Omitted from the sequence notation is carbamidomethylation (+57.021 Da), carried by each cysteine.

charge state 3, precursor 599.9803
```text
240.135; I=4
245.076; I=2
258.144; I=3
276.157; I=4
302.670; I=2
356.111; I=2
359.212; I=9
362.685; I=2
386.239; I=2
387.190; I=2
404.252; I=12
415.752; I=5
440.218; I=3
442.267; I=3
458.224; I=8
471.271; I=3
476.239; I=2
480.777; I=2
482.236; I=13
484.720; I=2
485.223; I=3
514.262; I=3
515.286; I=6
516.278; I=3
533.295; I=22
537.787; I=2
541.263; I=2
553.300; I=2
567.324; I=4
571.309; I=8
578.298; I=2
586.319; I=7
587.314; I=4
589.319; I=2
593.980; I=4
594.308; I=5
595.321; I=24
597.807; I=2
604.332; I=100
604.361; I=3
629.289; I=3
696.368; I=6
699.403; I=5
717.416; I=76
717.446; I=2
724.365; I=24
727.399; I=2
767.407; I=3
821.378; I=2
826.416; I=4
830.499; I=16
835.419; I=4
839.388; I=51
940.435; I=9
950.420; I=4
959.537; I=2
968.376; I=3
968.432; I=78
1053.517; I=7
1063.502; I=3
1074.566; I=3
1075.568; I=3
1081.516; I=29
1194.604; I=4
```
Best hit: [Glu->pyro-Glu]-EVDRLEDELLAEKEK
Confidence: 75%
Could also be: n/a
Neutral mass: 1796.919 Da
Explained peaks: 245.076 -> int. ED, 258.144 -> y(2)-H2O, 276.157 -> y(2), 302.670 -> y(5)++, 359.212 -> y(6)++, 362.685 -> b(6)++, 386.239 -> y(3)-H2O, 387.190 -> int. EKE, 404.252 -> y(3), 415.752 -> y(7)++, 442.267 -> int. LAEK, 458.224 -> int. AEKE, 471.271 -> y(8)-H2O++, 482.236 -> b(4), 484.720 -> b(8)++, 514.262 -> int. DRLE, 515.286 -> y(4)-H2O, 533.295 -> y(4), 537.787 -> y(9)++, 541.263 -> b(9)++, 567.324 -> a(5), 578.298 -> b(5)-NH3, 586.319 -> y(5)-H2O, 593.980 -> precursor-H2O+++, 594.308 -> precursor-NH3+++, 595.321 -> b(5), 597.807 -> b(10)++, 604.332 -> y(5), 696.368 -> a(6), 699.403 -> y(6)-H2O, 717.416 -> y(6), 724.365 -> b(6), 821.378 -> b(7)-H2O, 826.416 -> b(14)++, 830.499 -> y(7), 839.388 -> b(7), 940.435 -> a(8), 950.420 -> b(8)-H2O, 959.537 -> y(8), 968.432 -> b(8), 1053.517 -> a(9), 1063.502 -> b(9)-H2O, 1074.566 -> y(9), 1075.568 -> y(9) M+1, 1081.516 -> b(9), 1194.604 -> b(10)

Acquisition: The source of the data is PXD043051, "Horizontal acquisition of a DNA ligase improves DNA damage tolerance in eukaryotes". Source species: Adineta vaga. Sample details: material: whole animal soluble protein extract. The digestion used trypsin. Note that the instrument was timsTOF Pro.